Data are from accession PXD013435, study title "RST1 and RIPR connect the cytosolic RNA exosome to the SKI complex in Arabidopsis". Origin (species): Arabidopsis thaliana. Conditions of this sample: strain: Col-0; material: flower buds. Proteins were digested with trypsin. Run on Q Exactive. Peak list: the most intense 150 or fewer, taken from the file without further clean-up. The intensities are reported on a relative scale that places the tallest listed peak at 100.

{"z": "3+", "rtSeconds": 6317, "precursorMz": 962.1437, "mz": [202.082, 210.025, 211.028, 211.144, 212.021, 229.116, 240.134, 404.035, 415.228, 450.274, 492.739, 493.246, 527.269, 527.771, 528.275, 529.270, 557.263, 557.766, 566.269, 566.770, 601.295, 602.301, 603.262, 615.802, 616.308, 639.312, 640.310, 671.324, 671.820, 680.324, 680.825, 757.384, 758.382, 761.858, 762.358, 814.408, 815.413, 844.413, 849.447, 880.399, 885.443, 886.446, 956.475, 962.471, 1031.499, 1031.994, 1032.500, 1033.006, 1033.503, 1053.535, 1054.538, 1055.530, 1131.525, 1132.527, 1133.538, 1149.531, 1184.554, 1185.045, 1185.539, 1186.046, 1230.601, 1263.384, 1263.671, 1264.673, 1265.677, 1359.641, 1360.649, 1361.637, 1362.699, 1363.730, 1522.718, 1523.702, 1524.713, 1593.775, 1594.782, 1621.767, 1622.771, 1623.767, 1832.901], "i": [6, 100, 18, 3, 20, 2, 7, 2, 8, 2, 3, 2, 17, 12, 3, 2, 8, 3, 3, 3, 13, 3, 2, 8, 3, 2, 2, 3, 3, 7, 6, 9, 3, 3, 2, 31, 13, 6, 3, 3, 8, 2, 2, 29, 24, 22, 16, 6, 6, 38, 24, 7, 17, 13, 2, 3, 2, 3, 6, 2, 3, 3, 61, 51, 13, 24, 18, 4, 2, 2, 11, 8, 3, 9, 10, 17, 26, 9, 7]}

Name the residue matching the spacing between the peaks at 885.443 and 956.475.
Taking the difference yields 71.032, in agreement with alanine (A), residue mass 71.037.

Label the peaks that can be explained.
y13 = 1263.671, y13 isotope = 1264.673, y11 = 1053.535, y8 = 814.408, b15 isotope = 1622.771, y11 isotope = 1054.538, b13 = 1359.641, b13 isotope = 1360.649, b15 = 1621.767, b11 = 1131.525, y11++ = 527.269, y8 isotope = 815.413, y13 2nd isotope = 1265.677, b5 = 601.295, b11 isotope = 1132.527, y11++ isotope = 527.771, b14 = 1522.718, a15 isotope = 1594.782, b7 = 757.384, b15 2nd isotope = 1623.767, a15 = 1593.775, b11-H2O++ = 557.263, y9 = 885.443, y4 = 415.228, b12++ = 615.802, b13++ = 680.324, int PAA = 240.134, b13++ isotope = 680.825, b8 = 844.413, b13-H2O++ isotope = 671.820, b12++ isotope = 616.308, b12 = 1230.601, b5 isotope = 602.301, b14++ = 761.858, b11-H2O++ isotope = 557.766, b10-H2O++ = 492.739, y11++ 2nd isotope = 528.275, b7 isotope = 758.382, b11++ isotope = 566.770, int PL = 211.144, b13-H2O++ = 671.324, b11++ = 566.269, b11 2nd isotope = 1133.538, int EV = 229.116, y5 = 529.270, y9 isotope = 886.446, y10 = 956.475, b14++ isotope = 762.358, int PLPAA = 450.274

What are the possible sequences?
RLESN(+0.98)GVSGTEVEYVPLPAAPSTNPGNK (95%)

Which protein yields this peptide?
Sulfite exporter TauE/SafE family protein 3 (At2g25737, Q8L7A0), residues 219 to 246 (shared; other genes: 1).

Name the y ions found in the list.
y4, y5, y8, y9, y10, y11 and y13.